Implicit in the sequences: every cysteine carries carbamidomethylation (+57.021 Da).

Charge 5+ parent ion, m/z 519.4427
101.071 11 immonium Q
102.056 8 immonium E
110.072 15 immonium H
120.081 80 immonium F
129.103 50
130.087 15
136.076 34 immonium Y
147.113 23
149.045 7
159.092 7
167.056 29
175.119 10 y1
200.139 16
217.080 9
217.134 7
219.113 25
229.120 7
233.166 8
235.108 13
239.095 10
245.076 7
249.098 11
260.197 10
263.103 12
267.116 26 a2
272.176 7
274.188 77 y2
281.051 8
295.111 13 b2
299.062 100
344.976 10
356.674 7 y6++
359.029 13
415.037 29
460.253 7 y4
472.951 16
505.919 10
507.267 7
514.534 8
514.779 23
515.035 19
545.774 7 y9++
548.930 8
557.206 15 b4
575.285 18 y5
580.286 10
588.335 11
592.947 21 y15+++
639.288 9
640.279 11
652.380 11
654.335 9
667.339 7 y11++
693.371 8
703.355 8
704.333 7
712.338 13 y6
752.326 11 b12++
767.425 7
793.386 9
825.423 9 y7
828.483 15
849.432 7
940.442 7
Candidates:
1. YMFDFLDEQADKHQIHDADVR 99%
Modifications: none; Monoisotopic mass: 2592.1703 Da; Explained intensity: 37%; Backbone bonds with an ion: 11 of 20; Protein's organism: Homo sapiens; Stretches of unproven order: Y1-M2, F3-D4, F5-L6, D7-A10, D11-K12, H13-Q14, A18-D19

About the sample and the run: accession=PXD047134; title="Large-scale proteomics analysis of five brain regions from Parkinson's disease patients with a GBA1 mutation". Organism: Homo sapiens. The protease here was trypsin. The measurements used Q Exactive HF as the mass spectrometer and HCD for fragmentation.